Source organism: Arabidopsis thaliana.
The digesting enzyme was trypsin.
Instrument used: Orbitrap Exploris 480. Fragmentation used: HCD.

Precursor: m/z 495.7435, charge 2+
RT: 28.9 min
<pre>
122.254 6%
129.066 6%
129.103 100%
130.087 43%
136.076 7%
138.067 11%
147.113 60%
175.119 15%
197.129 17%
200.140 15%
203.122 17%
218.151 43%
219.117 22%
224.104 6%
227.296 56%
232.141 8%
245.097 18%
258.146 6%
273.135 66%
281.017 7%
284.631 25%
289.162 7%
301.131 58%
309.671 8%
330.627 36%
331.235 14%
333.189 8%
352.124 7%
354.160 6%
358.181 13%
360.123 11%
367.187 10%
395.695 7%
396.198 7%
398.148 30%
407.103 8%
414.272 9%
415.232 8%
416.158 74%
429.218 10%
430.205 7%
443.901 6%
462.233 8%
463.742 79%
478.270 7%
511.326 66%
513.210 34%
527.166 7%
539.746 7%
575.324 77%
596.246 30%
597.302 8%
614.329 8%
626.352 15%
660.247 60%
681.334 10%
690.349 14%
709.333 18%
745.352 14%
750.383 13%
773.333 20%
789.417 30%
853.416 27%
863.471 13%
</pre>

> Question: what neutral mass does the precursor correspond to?
989.472 Da. Working: subtract the proton mass 1.00728 from the m/z, then multiply by 2.

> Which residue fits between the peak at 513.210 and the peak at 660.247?
The difference is 147.037, which corresponds to methionine (M) with oxidation, residue mass 147.035.

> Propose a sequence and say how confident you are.
HYDPM[+15.9949]IAK
Probability: 85%
Competing matches: n/a

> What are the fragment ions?
129.103 = y1-H2O, 463.742 = prec-CH4SO²⁺, 575.324 = y5, 416.158 = b3, 511.326 = y5-CH4SO, 273.135 = a2, 660.247 = b5, 147.113 = y1, 301.131 = b2, 218.151 = y2, 130.087 = y1-NH3, 330.627 = b5²⁺, 513.210 = b4, 398.148 = b3-H2O, 789.417 = y7-CH4SO, 596.246 = b5-CH4SO, 853.416 = y7, 773.333 = b6, 709.333 = b6-CH4SO, 245.097 = internal PM[+15.9949], 626.352 = y6-CH4SO, 200.140 = y2-H2O, 690.349 = y6, 331.235 = y3, 358.181 = internal PM[+15.9949]I, 360.123 = internal DPM[+15.9949], 429.218 = internal PM[+15.9949]IA, 414.272 = y4-CH4SO, 478.270 = y4, 136.076 = Imm-Y